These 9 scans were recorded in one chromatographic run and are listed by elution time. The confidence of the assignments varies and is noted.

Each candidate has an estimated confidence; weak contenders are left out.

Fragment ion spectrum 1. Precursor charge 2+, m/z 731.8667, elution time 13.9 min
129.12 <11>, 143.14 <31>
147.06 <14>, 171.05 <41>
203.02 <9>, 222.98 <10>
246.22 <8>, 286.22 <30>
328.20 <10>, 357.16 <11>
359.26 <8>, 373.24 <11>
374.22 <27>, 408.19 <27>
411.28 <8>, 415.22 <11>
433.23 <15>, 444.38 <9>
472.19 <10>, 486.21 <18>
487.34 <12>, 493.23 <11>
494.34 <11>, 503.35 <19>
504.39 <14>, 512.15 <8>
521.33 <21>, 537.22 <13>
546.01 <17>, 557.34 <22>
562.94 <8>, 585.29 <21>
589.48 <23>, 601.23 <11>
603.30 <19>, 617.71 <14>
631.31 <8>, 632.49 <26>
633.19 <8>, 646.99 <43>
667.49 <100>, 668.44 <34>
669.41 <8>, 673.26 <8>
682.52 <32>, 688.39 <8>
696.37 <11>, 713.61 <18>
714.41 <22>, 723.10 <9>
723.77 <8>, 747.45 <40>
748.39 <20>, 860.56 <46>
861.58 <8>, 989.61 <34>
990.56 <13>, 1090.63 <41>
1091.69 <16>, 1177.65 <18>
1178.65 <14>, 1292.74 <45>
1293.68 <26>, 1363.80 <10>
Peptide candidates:
1. VADSTQ[+0.9840]IDEEKVK, 0.99
Formula: C61H103N15O26
Bonds covered: 11 of 12
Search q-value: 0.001
Observed mass: 1461.719 Da
Residues whose order the peaks leave open: E10-K11
Peak labels:
y1-H2O	129.12
a2	143.14
y1	147.06
b2	171.05
y2	246.22
b3	286.22
b4	373.24
y3 or y6^2	374.22
y4	503.35
y9^2	546.01
b6-H2O	585.29
y10^2	589.48
b6	603.30
y5	632.49
y11^2	646.99
y12-H2O^2	673.26
y12^2	682.52
a7	688.39
p-H2O^2	723.10
y6	747.45
y6+i	748.39
y7	860.56
y7+i	861.58
y8	989.61
y8+i	990.56
y9	1090.63
y9+i	1091.69
y10	1177.65
y10+i	1178.65
y11	1292.74
y11+i	1293.68
y12	1363.80

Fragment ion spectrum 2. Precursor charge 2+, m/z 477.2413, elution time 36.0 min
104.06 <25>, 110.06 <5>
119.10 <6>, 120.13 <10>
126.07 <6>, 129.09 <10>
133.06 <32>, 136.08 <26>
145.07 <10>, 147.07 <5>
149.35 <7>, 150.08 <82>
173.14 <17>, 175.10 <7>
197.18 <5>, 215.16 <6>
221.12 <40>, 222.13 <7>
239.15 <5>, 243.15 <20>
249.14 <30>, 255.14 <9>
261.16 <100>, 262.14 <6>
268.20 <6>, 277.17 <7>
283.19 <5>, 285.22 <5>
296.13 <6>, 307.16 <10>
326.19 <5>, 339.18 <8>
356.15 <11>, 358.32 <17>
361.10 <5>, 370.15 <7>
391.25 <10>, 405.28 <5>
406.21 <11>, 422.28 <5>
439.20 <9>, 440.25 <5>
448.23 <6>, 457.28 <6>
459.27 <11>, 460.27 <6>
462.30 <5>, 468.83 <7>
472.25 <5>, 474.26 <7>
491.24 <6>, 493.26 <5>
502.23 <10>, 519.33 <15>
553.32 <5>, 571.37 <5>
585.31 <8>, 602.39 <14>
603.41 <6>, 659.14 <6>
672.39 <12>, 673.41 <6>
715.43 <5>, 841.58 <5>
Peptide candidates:
1. YINGALTAM, 0.50
2. YINGAITAM, 0.50
Leucine and isoleucine cannot be told apart here.
Observed mass: 952.468 Da
Peak labels for the first candidate:
immonium M	104.06
y1-NH3	133.06
y1	150.08
y2	221.12
a2	249.14
b2	277.17
b3	391.25
b4	448.23
b5-NH3	502.23
b5	519.33
b7-H2O	715.43

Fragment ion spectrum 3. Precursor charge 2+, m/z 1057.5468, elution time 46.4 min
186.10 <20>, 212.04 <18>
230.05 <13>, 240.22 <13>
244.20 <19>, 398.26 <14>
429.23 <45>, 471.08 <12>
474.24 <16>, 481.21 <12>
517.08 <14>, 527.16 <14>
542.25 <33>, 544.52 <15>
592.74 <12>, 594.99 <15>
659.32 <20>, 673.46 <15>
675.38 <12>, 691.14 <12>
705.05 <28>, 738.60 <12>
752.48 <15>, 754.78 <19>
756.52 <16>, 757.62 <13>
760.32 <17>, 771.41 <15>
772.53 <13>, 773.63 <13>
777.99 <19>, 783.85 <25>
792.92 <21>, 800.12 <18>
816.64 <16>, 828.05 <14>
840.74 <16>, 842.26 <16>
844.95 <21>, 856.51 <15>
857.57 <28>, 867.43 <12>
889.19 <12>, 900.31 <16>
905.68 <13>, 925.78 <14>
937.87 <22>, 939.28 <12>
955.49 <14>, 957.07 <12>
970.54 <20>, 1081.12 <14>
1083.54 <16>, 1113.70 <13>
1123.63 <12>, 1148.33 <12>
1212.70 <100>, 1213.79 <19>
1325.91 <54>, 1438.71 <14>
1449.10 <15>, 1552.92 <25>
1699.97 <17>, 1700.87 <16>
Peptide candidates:
1. GTAGQFNLIEQDGQLIANPK, 0.99
Formula: C92H148N26O31
Bonds covered: 11 of 19
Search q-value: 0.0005
Observed mass: 2113.079 Da
Residues whose order the peaks leave open: G1-A3, G4-Q5, G13-I16, A17-N18, P19-K20
Peak labels:
b3-H2O	212.04
b3	230.05
y2	244.20
b5-NH3	398.26
y4	429.23
y5 or y10^2	542.25
b6-H2O	544.52
b7-NH3	659.32
b8-H2O	771.41
y8	840.74
y9	955.49
y10	1083.54
y11	1212.70
y11+i	1213.79
y12	1325.91
y13	1438.71
y14	1552.92
y15	1699.97
y15+i	1700.87

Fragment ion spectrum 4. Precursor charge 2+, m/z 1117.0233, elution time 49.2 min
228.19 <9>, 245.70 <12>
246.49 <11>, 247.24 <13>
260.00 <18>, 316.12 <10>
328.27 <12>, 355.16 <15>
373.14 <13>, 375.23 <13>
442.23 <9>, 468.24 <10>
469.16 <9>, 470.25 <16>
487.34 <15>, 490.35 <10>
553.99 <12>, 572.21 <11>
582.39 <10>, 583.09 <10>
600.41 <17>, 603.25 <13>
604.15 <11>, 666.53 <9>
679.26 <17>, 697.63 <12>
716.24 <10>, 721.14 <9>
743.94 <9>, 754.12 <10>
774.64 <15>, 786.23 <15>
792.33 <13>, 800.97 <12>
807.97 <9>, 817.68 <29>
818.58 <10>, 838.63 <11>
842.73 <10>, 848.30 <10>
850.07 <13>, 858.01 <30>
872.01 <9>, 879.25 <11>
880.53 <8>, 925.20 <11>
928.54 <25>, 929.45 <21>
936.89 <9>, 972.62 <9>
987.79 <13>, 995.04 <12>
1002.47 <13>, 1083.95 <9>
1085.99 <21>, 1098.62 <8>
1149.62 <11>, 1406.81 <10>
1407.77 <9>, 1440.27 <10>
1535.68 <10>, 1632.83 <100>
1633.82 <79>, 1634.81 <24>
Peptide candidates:
1. DGSLNIPESGNGYPDILDEAR selected as M+1, 0.95
Formula: C94H146N26O37
Bonds covered: 11 of 20
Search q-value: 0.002
Observed mass: 2232.032 Da (M+1 peak)
Residues whose order the peaks leave open: D1-S3, S9-Y13, P14-D15, E19-R21
Peak labels:
y2-H2O	228.19
b3	260.00
b4-H2O	355.16
b4	373.14
y3	375.23
b5-NH3	470.25
b5	487.34
y4	490.35
a6	572.21
b6-H2O	582.39
b6	600.41
y5	603.25
b7-H2O	679.26
b7	697.63
y6	716.24
y8	928.54
y13	1406.81
y13+i	1407.77
y14	1535.68
y15	1632.83
y15+i	1633.82

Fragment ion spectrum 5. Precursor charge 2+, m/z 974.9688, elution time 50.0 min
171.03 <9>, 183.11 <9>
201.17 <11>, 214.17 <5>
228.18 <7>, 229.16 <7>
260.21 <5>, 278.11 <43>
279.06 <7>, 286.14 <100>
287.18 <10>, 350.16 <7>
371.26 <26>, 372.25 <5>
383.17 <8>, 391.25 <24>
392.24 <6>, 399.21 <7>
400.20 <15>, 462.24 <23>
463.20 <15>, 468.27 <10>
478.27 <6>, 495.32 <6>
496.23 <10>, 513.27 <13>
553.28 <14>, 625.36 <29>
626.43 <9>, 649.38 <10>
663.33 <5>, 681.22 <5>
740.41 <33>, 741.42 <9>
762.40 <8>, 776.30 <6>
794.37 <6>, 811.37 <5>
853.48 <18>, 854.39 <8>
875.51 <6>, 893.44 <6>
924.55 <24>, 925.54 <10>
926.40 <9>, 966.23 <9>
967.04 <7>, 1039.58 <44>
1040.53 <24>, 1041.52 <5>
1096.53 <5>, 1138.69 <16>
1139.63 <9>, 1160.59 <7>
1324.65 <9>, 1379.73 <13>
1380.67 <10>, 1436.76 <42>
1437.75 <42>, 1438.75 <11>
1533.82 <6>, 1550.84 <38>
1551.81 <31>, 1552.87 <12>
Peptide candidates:
1. LGDLNGD[-18.0106]GSVDALDYAIMK, 0.75
2. LGDLNGDGS[-18.0106]VDALDYAIMK, 0.15
Same sequence; the site is what is uncertain.
Observed mass: 1947.923 Da
Peak labels for the first candidate:
b2	171.03
y2-H2O	260.21
y2	278.11
b3	286.14
a4	371.26
y3	391.25
y3+i	392.24
b4	399.21
y4	462.24
b5-H2O	495.32
b5-NH3	496.23
b5	513.27
b6-NH3	553.28
y5	625.36
y5+i	626.43
b7-H2O	649.38
y6	740.41
y6+i	741.42
b9-NH3	794.37
b9	811.37
y7	853.48
y7+i	854.39
b10-NH3	893.44
y8	924.55
y8+i	925.54
p-H2O^2	966.23
y9	1039.58
y9+i	1040.53
b12	1096.53
y10	1138.69
y10+i	1139.63
b14	1324.65
y13	1379.73
y13+i	1380.67
y14	1436.76
y14+i	1437.75
y15-NH3	1533.82
y15	1550.84
y15+i	1551.81

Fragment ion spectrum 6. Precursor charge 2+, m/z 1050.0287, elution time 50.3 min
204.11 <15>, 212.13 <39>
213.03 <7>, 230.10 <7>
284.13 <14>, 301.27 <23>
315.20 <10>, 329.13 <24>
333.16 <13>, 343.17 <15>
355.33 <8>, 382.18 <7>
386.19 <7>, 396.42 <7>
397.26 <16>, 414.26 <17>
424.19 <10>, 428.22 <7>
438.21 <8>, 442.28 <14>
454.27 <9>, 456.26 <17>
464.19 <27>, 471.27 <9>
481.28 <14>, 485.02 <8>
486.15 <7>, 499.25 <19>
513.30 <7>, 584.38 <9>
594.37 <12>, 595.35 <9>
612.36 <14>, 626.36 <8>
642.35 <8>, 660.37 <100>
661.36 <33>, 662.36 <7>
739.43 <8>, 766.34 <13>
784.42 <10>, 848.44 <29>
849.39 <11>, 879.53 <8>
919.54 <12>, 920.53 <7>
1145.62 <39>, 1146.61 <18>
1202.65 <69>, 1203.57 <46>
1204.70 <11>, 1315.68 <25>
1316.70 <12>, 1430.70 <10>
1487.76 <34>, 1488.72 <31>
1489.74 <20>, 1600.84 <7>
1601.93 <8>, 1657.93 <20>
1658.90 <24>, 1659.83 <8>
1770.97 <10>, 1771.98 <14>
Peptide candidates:
1. GTAVLGLGDIGPEAGMPVMEGK, 0.99
Formula: C90H151N23O30S2
Bonds covered: 15 of 21
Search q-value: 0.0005
Observed mass: 2098.043 Da
Residues whose order the peaks leave open: G1-A3, P12-E13, G15-M16, P17-V18, G21-K22
Peak labels:
y2	204.11
b3-H2O	212.13
b3	230.10
a4	301.27
y3-H2O	315.20
b4	329.13
y3	333.16
a5	414.26
b5-H2O	424.19
b5	442.28
y4	464.19
a6	471.27
b6-H2O	481.28
b6	499.25
a7	584.38
b7-H2O	594.37
b7	612.36
y6-H2O	642.35
y6	660.37
y6+i	661.36
b9-H2O	766.34
b9	784.42
y8	848.44
y8+i	849.39
b10-H2O	879.53
y9	919.54
y9+i	920.53
y11	1145.62
y11+i	1146.61
y12	1202.65
y12+i	1203.57
y13	1315.68
y13+i	1316.70
y14	1430.70
y15	1487.76
y15+i	1488.72
y16	1600.84
y16+i	1601.93
y17	1657.93
y17+i	1658.90
y18	1770.97

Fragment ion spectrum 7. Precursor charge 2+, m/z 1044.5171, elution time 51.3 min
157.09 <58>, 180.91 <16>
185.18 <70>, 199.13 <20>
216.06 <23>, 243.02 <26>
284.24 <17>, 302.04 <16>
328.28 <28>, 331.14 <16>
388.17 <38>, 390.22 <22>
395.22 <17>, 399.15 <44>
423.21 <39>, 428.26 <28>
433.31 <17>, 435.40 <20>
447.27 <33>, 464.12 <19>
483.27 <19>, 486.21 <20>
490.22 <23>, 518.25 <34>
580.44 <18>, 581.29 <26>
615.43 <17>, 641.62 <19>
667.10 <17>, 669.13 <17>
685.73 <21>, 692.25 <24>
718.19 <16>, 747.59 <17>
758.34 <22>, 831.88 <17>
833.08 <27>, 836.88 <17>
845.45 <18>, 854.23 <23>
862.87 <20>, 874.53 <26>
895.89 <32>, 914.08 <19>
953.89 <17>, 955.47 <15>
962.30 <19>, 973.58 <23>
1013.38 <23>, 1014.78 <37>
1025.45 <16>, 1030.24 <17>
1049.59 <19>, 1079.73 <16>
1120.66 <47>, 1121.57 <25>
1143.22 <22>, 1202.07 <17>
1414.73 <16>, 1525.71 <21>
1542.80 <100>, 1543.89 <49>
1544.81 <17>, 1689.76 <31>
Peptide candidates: unidentified
Observed mass: 2087.020 Da

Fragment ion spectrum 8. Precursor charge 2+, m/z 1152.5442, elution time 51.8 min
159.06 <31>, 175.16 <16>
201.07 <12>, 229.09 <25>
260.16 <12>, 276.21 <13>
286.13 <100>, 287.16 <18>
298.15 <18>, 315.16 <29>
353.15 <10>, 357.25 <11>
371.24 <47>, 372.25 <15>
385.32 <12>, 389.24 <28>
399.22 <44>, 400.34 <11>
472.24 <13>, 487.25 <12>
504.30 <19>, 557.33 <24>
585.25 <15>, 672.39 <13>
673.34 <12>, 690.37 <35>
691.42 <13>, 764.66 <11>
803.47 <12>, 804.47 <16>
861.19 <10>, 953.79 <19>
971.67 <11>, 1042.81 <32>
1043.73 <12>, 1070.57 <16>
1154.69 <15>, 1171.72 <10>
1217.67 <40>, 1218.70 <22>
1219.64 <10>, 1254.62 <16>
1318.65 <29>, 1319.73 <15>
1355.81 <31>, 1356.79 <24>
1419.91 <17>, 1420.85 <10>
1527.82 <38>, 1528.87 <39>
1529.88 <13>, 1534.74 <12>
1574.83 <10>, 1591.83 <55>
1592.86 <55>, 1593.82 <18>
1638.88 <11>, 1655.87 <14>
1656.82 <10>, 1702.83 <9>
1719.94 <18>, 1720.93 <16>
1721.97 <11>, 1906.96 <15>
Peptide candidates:
1. DLGIWQGDTTGD[-18.0106]LM[+15.9949]LGEDLTR, 0.85
2. something unlisted, 0.15
Formula: C98H154N26O36S
Bonds covered: 14 of 20
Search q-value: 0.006
Observed mass: 2303.074 Da
Residues whose order the peaks leave open: D1-L2, D8-T9, G11-M14, G16-E17
Peak labels:
immonium W	159.06
y1	175.16
a2	201.07
b2	229.09
y2	276.21
b3	286.13
a4 or y3-H2O	371.24
y3	389.24
b4	399.22
b4+i	400.34
y4-NH3	487.25
y4	504.30
a5	557.33
b5	585.25
y6-H2O	672.39
y6	690.37
y6+i	691.42
y7	803.47
y17^2	953.79
b10-NH3	1070.57
y11	1217.67
y11+i	1218.70
y12	1318.65
y12+i	1319.73
y14	1534.74
y15	1591.83
y15+i	1592.86
y16-NH3	1702.83
y16	1719.94
y16+i	1720.93

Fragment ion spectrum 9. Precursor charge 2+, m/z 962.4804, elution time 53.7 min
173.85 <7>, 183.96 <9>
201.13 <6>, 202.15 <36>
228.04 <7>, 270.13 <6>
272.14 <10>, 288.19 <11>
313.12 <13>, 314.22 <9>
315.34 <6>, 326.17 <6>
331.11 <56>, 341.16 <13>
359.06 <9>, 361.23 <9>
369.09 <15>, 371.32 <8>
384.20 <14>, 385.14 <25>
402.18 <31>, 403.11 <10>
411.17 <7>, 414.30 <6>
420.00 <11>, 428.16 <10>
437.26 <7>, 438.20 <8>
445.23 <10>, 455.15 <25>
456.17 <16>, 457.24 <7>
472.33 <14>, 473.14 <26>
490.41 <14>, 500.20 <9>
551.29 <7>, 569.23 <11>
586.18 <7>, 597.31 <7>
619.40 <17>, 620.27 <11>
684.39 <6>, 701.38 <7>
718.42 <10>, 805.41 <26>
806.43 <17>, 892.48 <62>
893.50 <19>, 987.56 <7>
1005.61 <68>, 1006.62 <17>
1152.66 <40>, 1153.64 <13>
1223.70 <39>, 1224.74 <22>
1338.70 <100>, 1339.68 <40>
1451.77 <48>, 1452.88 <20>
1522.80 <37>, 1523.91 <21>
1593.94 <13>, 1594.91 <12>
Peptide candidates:
1. NSEAALN[+0.9840]AFISSVEETLK, 0.99
Formula: C83H134N20O32
Bonds covered: 14 of 17
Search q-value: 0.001
Observed mass: 1922.946 Da
Residues whose order the peaks leave open: N1-S2, T16-K18
Peak labels:
b2-H2O	183.96
b2	202.15
b3-H2O	313.12
b3	331.11
y3	361.23
b4-H2O	384.20
b4-NH3	385.14
b4	402.18
b4+i	403.11
a5	445.23
b5-H2O	455.15
y4-H2O	472.33
b5	473.14
y4	490.41
b6-NH3	569.23
b6	586.18
y5	619.40
b7-NH3	684.39
y6	718.42
y7	805.41
y7+i	806.43
y8	892.48
y8+i	893.50
y9-H2O	987.56
y9	1005.61
y9+i	1006.62
y10	1152.66
y10+i	1153.64
y11	1223.70
y11+i	1224.74
y12	1338.70
y12+i	1339.68
y13	1451.77
y13+i	1452.88
y14	1522.80
y14+i	1523.91
y15	1593.94
y15+i	1594.91

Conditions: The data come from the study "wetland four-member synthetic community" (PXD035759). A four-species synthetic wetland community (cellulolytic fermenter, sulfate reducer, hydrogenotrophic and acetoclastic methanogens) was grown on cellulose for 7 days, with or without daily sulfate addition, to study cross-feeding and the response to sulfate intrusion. Sample conditions: organism: Ruminiclostridium cellulolyticum + Desulfovibrio vulgaris + Methanospirillum hungatei + Methanosaeta concilii; strain: H10 + Hildenborough + JF-1 + GP6; material: cells (quad-culture cell pellet); medium: modified VM medium with 10 g/L cellulose. Protease for the digest: trypsin. Instrument: LTQ Orbitrap Elite; fragmentation: HCD. Fragment m/z values are accurate only to about 0.5.